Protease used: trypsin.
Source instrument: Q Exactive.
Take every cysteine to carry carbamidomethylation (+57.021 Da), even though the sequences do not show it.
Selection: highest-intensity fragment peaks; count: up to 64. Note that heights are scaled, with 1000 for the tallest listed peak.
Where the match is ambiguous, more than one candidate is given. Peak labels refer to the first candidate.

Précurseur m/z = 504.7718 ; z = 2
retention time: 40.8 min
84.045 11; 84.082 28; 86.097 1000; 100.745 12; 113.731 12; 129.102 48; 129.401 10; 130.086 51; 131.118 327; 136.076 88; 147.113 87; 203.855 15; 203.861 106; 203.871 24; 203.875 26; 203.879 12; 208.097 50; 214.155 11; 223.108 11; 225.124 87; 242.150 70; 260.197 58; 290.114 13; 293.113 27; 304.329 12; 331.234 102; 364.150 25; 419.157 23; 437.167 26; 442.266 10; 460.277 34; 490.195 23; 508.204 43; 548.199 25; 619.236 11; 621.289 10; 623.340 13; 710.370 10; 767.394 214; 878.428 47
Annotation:
  147.113 y1 +K
  260.197 y2 +L
  331.234 y3 +A
  460.277 y4 +E
  623.340 y5 +Y
  710.370 y6 +S
  767.394 y7 +G
  242.150 b2 +LQ
  129.102 y1-18
  130.086 y1-17
  442.266 y4-18
  878.428 y8-17
  225.124 b2-17
  214.155 a2
  293.113 internal-YE
  364.150 internal-YEA
  437.167 internal-GSYE
  84.045 imm E-18
  84.082 imm K-17
  86.097 imm L/I
  136.076 imm Y
Candidates:
1. LQGSYEALK 0.99
Formula: C45H73N11O15
Calculated mass: 1007.5288 Da
Precursor mass error: +0.3 ppm
Intensity explained: 73%
Backbone bonds with an ion: 7 of 8
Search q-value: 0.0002
Neutral mass: 1007.529 Da
Residues the ladder does not order: L1-Q2